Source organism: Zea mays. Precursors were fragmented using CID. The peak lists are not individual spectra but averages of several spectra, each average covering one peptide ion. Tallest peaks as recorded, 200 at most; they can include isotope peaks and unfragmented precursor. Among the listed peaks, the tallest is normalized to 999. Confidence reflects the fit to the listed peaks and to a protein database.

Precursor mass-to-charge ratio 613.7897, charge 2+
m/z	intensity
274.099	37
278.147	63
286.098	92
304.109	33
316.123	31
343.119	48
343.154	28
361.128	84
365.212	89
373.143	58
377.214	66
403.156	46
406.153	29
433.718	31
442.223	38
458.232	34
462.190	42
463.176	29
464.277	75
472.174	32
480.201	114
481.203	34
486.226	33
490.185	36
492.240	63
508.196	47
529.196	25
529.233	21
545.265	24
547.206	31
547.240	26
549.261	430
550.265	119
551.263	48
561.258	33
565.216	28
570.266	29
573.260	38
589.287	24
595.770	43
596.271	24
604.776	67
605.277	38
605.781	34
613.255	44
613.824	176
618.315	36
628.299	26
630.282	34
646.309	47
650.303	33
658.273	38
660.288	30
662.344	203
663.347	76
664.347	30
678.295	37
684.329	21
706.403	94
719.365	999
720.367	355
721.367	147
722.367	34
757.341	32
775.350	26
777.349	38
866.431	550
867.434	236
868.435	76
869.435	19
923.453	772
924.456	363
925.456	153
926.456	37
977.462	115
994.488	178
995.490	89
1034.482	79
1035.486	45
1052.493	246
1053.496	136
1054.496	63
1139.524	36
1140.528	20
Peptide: SSEGFGLGDVMK
Confidence: 99%
Competing matches: n/a
Modified residues: none; Elemental formula: C52H83N13O19S; Calculated mass: 1225.5649 Da; Share of listed intensity explained: 79%; Backbone bonds with an ion: 10 of 11; Residues whose order the peaks leave open: M11-K12
Peak assignments: 719.37 y7, 923.45 y9, 866.43 y8, 549.26 y5, 924.46 y9 13C, 720.37 y7 13C, 1052.49 y10, 867.43 y8 13C, 662.34 y6, 925.46 y9 13C2, 721.37 y7 13C2, 1053.50 y10 13C, 550.27 y5 13C, 480.20 a5, 286.10 b3-H2O, 361.13 b4, 1034.48 y10-H2O, 868.44 y8 13C2, 663.35 y6 13C, 604.78 precursor-H2O 2+, 377.21 y3, 1054.50 y10 13C2, 492.24 y4, 278.15 y2, 551.26 y5 13C2, 343.12 b4-H2O, 508.20 b5, 403.16 internal GDVM, 1035.49 y10-H2O 13C, 605.28 precursor-H2O 2+ 13C, 274.10 internal SEG, 926.46 y9 13C3, 678.30 b7, 1139.52 y11, 490.19 b5-H2O, 722.37 y7 13C3, 605.78 precursor-H2O 2+ 13C2, 481.20 a5 13C, 304.11 b3, 650.30 a7, 561.26 y11-H2O 2+, 547.21 b6-H2O, 433.72 y8 2+, 660.29 b7-H2O, 664.35 y6 13C2, 570.27 y11 2+, 343.15 internal GLGD, 565.22 b6, 1140.53 y11 13C, 869.44 y8 13C3